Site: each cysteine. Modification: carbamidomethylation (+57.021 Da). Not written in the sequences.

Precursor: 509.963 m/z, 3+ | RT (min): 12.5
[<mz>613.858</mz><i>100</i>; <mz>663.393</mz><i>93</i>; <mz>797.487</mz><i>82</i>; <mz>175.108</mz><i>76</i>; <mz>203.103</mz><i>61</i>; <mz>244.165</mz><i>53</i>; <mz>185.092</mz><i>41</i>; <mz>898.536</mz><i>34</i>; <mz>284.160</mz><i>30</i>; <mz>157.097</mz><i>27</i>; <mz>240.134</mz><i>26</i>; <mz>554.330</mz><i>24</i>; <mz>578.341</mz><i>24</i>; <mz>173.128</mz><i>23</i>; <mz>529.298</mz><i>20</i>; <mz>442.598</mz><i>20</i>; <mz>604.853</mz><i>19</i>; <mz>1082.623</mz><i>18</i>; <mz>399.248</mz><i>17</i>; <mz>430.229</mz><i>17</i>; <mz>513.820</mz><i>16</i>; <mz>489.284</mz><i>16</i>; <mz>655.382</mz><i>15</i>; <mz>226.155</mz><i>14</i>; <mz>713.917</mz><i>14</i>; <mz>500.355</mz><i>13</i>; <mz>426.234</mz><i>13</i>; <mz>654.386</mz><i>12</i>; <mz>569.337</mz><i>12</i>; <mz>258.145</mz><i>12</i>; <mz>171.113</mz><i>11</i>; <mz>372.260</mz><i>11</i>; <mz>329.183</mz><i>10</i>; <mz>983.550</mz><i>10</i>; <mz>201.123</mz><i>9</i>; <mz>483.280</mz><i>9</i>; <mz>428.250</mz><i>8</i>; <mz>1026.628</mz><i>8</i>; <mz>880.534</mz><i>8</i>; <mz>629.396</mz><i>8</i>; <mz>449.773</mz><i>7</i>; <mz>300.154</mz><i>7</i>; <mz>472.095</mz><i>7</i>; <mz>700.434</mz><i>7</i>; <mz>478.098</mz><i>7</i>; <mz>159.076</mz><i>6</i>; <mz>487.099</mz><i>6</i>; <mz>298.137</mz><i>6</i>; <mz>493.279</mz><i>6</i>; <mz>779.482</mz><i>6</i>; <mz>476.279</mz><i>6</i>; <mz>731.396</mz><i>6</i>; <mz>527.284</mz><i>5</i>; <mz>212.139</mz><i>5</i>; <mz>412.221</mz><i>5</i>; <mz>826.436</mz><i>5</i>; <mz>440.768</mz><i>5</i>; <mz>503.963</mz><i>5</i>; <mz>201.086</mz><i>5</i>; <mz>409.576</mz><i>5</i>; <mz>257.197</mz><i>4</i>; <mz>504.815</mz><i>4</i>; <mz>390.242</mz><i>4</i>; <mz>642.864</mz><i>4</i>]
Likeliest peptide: TTVAEKTPAEKKPK (0.99)
Modified residues: none; Chemical formula: C67H118N18O22; Calculated mass: 1526.8668 Da; Share of listed intensity explained: 84%; Cleavages seen: 12 of 13; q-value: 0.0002; Protein match: Histone H2B (LOC107831907, A0A1S4DP59); Location: 20-33; Stretches of unproven order: P13-K14
Peaks accounted for:
[<mz>613.858</mz><i>100</i> (y11(2+)); <mz>663.393</mz><i>93</i> (y12(2+)); <mz>797.487</mz><i>82</i> (y7); <mz>175.108</mz><i>76</i> (a2); <mz>203.103</mz><i>61</i> (b2); <mz>244.165</mz><i>53</i> (y2); <mz>185.092</mz><i>41</i> (b2-H2O); <mz>898.536</mz><i>34</i> (y8); <mz>284.160</mz><i>30</i> (b3-H2O); <mz>157.097</mz><i>27</i> (unassigned); <mz>240.134</mz><i>26</i> (int. EK-H2O); <mz>554.330</mz><i>24</i> (int. PAEKK); <mz>578.341</mz><i>24</i> (y10(2+)); <mz>173.128</mz><i>23</i> (int. TV-CO); <mz>529.298</mz><i>20</i> (unassigned); <mz>442.598</mz><i>20</i> (y12(3+)); <mz>604.853</mz><i>19</i> (y11-H2O(2+)); <mz>1082.623</mz><i>18</i> (unassigned); <mz>399.248</mz><i>17</i> (y7(2+)); <mz>430.229</mz><i>17</i> (int. AEKT); <mz>513.820</mz><i>16</i> (y9(2+)); <mz>489.284</mz><i>16</i> (unassigned); <mz>655.382</mz><i>15</i> (unassigned); <mz>226.155</mz><i>14</i> (y2-H2O); <mz>713.917</mz><i>14</i> (y13(2+)); <mz>500.355</mz><i>13</i> (y4); <mz>426.234</mz><i>13</i> (int. PAEK); <mz>654.386</mz><i>12</i> (y12-H2O(2+)); <mz>569.337</mz><i>12</i> (y10-H2O(2+)); <mz>258.145</mz><i>12</i> (int. EK); <mz>171.113</mz><i>11</i> (int. VA); <mz>372.260</mz><i>11</i> (y3); <mz>329.183</mz><i>10</i> (int. AEK); <mz>983.550</mz><i>10</i> (unassigned); <mz>201.123</mz><i>9</i> (int. TV); <mz>483.280</mz><i>9</i> (unassigned); <mz>428.250</mz><i>8</i> (int. VAEK); <mz>1026.628</mz><i>8</i> (y9); <mz>880.534</mz><i>8</i> (unassigned); <mz>629.396</mz><i>8</i> (y5); <mz>449.773</mz><i>7</i> (y8(2+)); <mz>300.154</mz><i>7</i> (int. VAE); <mz>472.095</mz><i>7</i> (unassigned); <mz>700.434</mz><i>7</i> (y6); <mz>478.098</mz><i>7</i> (unassigned); <mz>159.076</mz><i>6</i> (unassigned); <mz>487.099</mz><i>6</i> (unassigned); <mz>298.137</mz><i>6</i> (unassigned); <mz>493.279</mz><i>6</i> (unassigned); <mz>779.482</mz><i>6</i> (y7-H2O); <mz>476.279</mz><i>6</i> (y13(3+)); <mz>731.396</mz><i>6</i> (b7); <mz>527.284</mz><i>5</i> (unassigned); <mz>212.139</mz><i>5</i> (unassigned); <mz>412.221</mz><i>5</i> (unassigned); <mz>826.436</mz><i>5</i> (unassigned); <mz>440.768</mz><i>5</i> (y8-H2O(2+)); <mz>503.963</mz><i>5</i> (p-H2O(3+)); <mz>201.086</mz><i>5</i> (int. AE); <mz>409.576</mz><i>5</i> (y11(3+)); <mz>257.197</mz><i>4</i> (int. KK); <mz>504.815</mz><i>4</i> (y9-H2O(2+)); <mz>390.242</mz><i>4</i> (y7-H2O(2+)); <mz>642.864</mz><i>4</i> (b12(2+))]

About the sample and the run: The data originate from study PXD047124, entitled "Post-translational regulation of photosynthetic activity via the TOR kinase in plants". Origin (species): Nicotiana benthamiana. Sample details: material: leaf; treatment: AZD-8055 (TOR inhibitor); dose: 10 µM. Digestion of the proteins employed trypsin. Acquired on Q Exactive with HCD.